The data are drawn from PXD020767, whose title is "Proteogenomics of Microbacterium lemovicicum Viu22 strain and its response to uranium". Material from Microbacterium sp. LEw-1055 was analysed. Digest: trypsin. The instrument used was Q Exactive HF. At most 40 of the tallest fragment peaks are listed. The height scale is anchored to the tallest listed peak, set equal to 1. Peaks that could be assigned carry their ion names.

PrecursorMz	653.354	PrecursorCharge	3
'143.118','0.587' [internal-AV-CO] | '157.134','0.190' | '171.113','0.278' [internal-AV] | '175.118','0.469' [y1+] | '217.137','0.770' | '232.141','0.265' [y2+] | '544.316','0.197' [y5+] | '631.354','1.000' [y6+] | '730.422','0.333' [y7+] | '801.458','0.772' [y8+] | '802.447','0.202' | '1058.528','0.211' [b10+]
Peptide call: LEGPDRFATAVAVSQAIGR [90%]
Theoretical neutral mass: 1957.0381 Da
Measured neutral mass: 1957.040 Da
Order not fixed by the main ion series: L1-A10, Q15-I17